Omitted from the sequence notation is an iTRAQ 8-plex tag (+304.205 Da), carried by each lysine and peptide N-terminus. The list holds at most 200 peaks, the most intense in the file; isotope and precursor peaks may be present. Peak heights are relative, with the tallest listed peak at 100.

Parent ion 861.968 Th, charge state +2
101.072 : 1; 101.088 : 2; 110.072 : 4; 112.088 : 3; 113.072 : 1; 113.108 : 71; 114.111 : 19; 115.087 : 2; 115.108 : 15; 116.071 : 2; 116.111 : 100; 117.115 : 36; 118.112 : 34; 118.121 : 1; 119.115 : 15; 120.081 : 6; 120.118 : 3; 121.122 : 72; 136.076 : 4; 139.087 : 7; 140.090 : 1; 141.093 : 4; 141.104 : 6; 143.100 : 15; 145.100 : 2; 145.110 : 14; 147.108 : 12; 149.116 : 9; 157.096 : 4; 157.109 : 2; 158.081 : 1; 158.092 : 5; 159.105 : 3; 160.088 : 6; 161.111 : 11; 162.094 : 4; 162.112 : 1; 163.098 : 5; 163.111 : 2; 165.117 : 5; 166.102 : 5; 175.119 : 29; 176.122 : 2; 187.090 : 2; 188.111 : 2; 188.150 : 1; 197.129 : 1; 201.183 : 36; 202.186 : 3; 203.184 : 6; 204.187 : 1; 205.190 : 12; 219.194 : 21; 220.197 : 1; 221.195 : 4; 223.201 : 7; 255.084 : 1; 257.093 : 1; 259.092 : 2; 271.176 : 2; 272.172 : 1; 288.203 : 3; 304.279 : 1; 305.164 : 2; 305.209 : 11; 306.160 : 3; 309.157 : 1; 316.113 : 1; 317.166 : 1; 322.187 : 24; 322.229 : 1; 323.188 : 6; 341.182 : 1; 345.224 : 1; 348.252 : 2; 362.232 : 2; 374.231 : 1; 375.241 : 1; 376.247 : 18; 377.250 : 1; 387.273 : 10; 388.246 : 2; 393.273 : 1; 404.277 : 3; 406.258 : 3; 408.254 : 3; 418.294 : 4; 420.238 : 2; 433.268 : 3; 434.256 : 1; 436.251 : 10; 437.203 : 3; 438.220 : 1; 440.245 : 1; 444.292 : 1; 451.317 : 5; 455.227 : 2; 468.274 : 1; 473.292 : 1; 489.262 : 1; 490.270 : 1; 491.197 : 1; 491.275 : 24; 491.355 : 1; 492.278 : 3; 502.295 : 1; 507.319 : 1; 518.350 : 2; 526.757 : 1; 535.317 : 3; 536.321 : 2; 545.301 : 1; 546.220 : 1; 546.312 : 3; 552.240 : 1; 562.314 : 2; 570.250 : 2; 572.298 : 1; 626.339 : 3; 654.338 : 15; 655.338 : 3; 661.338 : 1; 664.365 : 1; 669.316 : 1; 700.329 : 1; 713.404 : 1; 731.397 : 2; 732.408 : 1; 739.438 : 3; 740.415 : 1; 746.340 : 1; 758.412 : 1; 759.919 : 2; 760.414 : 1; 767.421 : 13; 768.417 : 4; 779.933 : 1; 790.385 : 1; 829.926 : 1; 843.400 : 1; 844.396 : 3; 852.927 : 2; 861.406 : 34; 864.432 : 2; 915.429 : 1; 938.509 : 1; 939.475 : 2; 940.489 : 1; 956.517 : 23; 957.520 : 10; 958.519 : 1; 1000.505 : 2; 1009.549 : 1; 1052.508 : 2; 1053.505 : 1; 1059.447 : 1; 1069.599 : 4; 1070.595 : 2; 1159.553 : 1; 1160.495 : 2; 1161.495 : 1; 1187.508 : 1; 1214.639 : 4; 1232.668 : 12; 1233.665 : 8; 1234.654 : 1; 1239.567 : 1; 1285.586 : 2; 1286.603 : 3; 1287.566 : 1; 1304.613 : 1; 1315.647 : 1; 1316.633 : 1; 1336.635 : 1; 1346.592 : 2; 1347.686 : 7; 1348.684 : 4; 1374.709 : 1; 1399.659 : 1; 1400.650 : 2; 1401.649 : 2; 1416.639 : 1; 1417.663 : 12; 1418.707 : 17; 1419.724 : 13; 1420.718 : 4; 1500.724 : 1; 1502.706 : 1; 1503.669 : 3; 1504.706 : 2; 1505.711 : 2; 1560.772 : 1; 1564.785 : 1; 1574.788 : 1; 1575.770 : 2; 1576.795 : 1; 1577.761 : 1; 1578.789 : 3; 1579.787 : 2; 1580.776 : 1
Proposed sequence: ADYIPTQQDVLR (0.99)
Mods: only the fixed ones
Elemental formula: C69[13C]7H123N20[15N]O24
Intensity explained: 55%
From protein: Guanine nucleotide-binding protein G(i) subunit alpha-2 (A0A3Q1G620)
Ion assignments:
101.072: immonium Q
112.088: immonium R-NH3
113.108: reporter
114.111: reporter
115.108: reporter
116.111: reporter
117.115: reporter
118.112: reporter
118.121: reporter
119.115: reporter
120.118: reporter
121.122: reporter
136.076: immonium Y
157.109: y1-H2O+
158.092: y1-NH3+
175.119: y1+
176.122: y1+ isotope
271.176: y2-NH3+
288.203: y2+
348.252: a1+
376.247: b1+
377.250: b1+ isotope
387.273: y3+
455.227: int(PTQQ)
491.275: b2+
492.278: b2+ isotope
502.295: y4+
570.250: int(PTQQD)
626.339: a3+
654.338: b3+
655.338: b3+ isotope
669.316: int(PTQQDV)
740.415: y6-H2O+
758.412: y6+
767.421: b4+
938.509: y8-H2O+
939.475: y8-NH3+
956.517: y8+
957.520: y8+ isotope
958.519: y8+ 2nd isotope
1069.599: y9+
1070.595: y9+ isotope
1214.639: y10-H2O+
1232.668: y10+
1233.665: y10+ isotope
1347.686: y11+
1348.684: y11+ isotope
1418.707: b10-NH3+

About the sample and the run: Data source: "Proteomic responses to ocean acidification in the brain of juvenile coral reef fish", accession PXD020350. The sample analysed here came from Acanthochromis polyacanthus. Experimental condition: material: whole brain; time: juvenile, 5 weeks old; extract: protein, tryptic peptides, SCX fractionated; mixed channels: control and elevated CO2 (short-term, long-term, inter-generational) for sensitive and tolerant parental phenotypes. Peptides were produced with trypsin as the protease. The instrument was Q Exactive HF.